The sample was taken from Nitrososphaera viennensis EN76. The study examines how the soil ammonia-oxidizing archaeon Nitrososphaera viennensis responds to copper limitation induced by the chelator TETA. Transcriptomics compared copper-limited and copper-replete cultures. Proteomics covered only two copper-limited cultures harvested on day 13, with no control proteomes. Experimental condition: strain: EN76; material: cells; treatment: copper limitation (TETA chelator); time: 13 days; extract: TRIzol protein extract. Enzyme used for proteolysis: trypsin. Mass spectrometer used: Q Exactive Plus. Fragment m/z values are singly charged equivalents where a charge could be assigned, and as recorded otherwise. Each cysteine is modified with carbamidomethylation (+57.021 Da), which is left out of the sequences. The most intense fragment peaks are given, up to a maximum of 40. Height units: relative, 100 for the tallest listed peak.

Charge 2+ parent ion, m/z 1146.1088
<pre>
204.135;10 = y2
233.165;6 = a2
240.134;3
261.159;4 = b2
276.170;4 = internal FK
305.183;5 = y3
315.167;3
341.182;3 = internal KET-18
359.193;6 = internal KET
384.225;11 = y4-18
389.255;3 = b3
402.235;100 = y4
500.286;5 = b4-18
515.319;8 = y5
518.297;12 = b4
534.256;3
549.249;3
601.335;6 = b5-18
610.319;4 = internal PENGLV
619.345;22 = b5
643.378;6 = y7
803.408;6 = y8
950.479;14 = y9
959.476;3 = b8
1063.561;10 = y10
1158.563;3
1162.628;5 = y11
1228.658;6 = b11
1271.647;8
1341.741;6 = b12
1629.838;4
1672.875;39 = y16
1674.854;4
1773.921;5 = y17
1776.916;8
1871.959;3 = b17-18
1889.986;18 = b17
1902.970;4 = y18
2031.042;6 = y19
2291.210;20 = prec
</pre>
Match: LFKETPENGLVIFCGAIPTGK
Estimated confidence: 99%
Chemical formula: C105H167N25O30S; Monoisotopic mass: 2290.2031 Da; Intensity explained: 90%; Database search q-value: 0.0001; Organism: Nitrososphaera viennensis; Residues the ladder does not order: L1-F2, P6-N8, G9-L10, G15-A16, G20-K21